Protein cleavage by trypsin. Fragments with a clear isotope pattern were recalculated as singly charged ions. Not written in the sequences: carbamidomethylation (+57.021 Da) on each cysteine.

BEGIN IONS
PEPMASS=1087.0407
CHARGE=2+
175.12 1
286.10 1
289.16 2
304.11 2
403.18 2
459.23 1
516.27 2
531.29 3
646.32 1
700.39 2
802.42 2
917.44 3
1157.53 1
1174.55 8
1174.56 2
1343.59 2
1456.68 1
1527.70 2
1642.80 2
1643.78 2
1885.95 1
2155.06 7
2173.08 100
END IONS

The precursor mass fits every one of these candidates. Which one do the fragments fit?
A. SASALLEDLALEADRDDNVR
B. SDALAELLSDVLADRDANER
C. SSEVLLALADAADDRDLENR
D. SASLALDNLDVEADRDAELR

Answer: C
b and y ions with a match: 1 for A, 1 for B, 12 for C and 1 for D.

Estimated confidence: 99%
Annotation:
* 175.12 = y1
* 289.16 = y2
* 531.29 = y4
* 646.32 = y5
* 802.42 = y6
* 917.44 = y7
* 1174.55 = y10
* 304.11 = b3
* 403.18 = b4
* 516.27 = b5
* 700.39 = b7
* 1642.80 = b16
* 1157.53 = y10-NH3
* 1343.59 = y12-NH3
* 1456.68 = y13-NH3
* 1527.70 = y14-NH3
* 286.10 = b3-H2O
* 2173.08 = precursor